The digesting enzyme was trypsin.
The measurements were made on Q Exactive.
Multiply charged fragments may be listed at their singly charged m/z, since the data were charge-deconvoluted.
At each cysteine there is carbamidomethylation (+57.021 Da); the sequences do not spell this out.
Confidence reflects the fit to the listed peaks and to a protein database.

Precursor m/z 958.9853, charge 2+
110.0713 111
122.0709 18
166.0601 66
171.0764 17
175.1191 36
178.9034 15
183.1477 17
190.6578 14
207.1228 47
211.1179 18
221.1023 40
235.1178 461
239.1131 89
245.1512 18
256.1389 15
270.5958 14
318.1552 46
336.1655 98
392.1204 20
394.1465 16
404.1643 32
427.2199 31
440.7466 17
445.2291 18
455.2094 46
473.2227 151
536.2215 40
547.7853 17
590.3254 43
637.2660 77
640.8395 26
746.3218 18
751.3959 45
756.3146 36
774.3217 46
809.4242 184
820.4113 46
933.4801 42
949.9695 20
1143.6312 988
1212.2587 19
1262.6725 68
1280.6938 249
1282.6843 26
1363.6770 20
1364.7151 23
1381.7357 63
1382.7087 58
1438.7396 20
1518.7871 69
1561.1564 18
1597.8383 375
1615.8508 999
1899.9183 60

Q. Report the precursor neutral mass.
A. The value is 1915.956 Da, the product of (m/z − 1.00728) and 2.

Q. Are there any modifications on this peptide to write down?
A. The answer is no.

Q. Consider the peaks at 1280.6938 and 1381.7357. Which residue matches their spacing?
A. It works out to 101.0419, which fits threonine (T) (residue mass 101.0477).

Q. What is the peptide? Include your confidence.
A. WDPHTHPIITEVSGTAR (high)

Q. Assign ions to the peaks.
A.
- y1 +R, 175.1191
- y6, 590.3254
- y8 +TE, 820.4113
- y9 +I, 933.4801
- y11 +PI, 1143.6312
- y12 +H, 1280.6938
- y12(2+), 640.8395
- y13 +T, 1381.7357
- y14 +H, 1518.7871
- y15 +P, 1615.8508
- b4, 536.2215
- b5 +T, 637.2660
- b6 +H, 774.3217
- y12-18, 1262.6725
- y13-17, 1364.7151
- y14-17(2+), 751.3959
- y15-18, 1597.8383
- b6-18, 756.3146
- precursor-18(2+), 949.9695
- PH-28 internal, 207.1228
- HT-28 internal, 211.1179
- HT-18 internal, 221.1023
- PH internal, 235.1178
- HT internal, 239.1131
- PHT-18 internal, 318.1552
- PHT internal, 336.1655
- PHTH internal, 473.2227
- imm(H), 110.0713

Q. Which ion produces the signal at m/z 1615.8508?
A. The identity of the m/z 1615.8508 peak is y15: the last 15 residues (PHTHPIITEVSGTAR), charge 1+.

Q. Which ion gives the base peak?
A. The ion y15 accounts for m/z 1615.8508: the last 15 residues (PHTHPIITEVSGTAR), charge 1+.

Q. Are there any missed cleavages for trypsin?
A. Zero missed sites.